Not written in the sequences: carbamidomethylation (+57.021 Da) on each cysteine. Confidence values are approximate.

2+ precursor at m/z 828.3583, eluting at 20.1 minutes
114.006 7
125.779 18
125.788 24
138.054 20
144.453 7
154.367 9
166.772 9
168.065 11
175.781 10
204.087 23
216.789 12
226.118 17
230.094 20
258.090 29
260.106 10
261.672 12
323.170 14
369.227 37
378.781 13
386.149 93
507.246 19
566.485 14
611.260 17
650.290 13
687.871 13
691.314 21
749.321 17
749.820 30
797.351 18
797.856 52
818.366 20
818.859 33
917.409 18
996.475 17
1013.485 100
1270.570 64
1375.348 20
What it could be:
* CPQPCPPQQCQQK [90%]
Modified residues: only the fixed ones
Calculated mass: 1654.7014 Da
Matched intensity: 45%
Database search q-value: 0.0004
Neutral mass: 1654.702 Da
Residues the ladder does not order: C1-P2, P4-C5, P6-Q8, Q9-K13
Assignments: int(PQ) 226.118; a2 230.094; b2 258.090; int(PQP) 323.170; b3 386.149; y8^2+ 507.246; int(PPQQC) 611.260; y5 691.314; y8 1013.485; y10 1270.570

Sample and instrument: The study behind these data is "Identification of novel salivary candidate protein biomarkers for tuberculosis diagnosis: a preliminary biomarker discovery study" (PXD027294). The sample derives from Homo sapiens. Saliva from people presenting with symptoms suggestive of tuberculosis was profiled by label-free shotgun proteomics to find candidate diagnostic protein biomarkers. Eleven confirmed TB cases were age-matched with eleven patients with other respiratory diseases, and pooled TB and non-TB samples were also run. Conditions of this sample: material: saliva. Digest: trypsin. Instrument used: Q Exactive. Fragmentation used: HCD.